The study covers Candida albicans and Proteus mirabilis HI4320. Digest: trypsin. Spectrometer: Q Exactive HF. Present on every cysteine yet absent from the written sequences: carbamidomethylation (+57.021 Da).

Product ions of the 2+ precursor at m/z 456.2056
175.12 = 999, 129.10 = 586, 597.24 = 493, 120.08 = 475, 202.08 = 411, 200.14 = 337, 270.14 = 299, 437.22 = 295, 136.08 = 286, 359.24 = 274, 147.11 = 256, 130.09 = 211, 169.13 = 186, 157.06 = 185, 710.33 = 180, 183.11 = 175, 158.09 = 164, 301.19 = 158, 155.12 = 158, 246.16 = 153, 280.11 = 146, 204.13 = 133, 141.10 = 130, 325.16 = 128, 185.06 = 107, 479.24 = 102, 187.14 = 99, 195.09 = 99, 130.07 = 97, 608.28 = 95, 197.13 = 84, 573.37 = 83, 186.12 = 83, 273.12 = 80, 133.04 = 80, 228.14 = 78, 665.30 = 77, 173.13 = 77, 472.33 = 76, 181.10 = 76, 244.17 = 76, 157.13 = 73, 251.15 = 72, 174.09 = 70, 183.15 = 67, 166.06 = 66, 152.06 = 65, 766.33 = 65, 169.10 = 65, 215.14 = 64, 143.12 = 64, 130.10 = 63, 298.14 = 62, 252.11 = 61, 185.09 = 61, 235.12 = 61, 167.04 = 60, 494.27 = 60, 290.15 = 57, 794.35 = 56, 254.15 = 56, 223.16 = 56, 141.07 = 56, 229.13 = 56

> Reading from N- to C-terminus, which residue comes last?
Residue: arginine (R).

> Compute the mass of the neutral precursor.
Taking the proton mass 1.00728 off the m/z and then multiplying by 2 gives 910.397 Da.

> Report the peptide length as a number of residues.
Residue count: 7.

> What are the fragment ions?
120.08 is immonium F, 133.04 is immonium C(cam), 158.09 is y1-NH3, 174.09 is a2, 175.12 is y1, 185.06 is b2-NH3, 202.08 is b2, 273.12 is y2-NH3, 290.15 is y2, 298.14 is b3-NH3, 437.22 is y3, 597.24 is y4, 710.33 is y5

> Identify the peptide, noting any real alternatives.
SNICFDR
Match probability: 0.99
Could also be: nothing close

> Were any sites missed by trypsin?
Zero missed sites.